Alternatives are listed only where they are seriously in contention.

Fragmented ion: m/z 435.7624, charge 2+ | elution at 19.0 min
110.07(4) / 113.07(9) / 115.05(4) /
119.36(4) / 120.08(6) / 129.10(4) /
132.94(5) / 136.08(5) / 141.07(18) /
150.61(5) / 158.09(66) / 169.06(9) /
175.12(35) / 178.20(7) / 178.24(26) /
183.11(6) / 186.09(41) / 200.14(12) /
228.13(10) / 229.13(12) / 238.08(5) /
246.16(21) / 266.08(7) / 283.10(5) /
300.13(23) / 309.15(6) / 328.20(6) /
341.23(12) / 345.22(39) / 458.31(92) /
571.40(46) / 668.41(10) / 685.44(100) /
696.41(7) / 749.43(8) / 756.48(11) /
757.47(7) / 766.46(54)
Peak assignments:
* 158.09 = a(2)
* 169.06 = b(2)-NH3
* 175.12 = y(1)
* 186.09 = b(2)
* 200.14 = internal NI-CO
* 228.13 = internal NI
* 229.13 = y(2)-NH3
* 246.16 = y(2)
* 283.10 = b(3)-NH3
* 300.13 = b(3)
* 328.20 = y(3)-NH3
* 345.22 = y(3)
* 458.31 = y(4)
* 571.40 = y(5)
* 668.41 = y(6)-NH3
* 685.44 = y(6)
* 696.41 = b(7)
* 756.48 = y(7)
Call: NANILVAR, confident, 99%
Mods: none; Formula: C37H67N13O11; Calculated monoisotopic mass: 869.5083 Da; Precursor error: +2.2 ppm; Matched intensity: 73%; Bond coverage: 7 of 7; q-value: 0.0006; Order not shown by the fragments: none

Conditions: Species sampled: Pyropia haitanensis. Experimental condition: material: thalli; treatment: hydrated (control). The proteins were cleaved with trypsin. Setup: Orbitrap Fusion Lumos, HCD.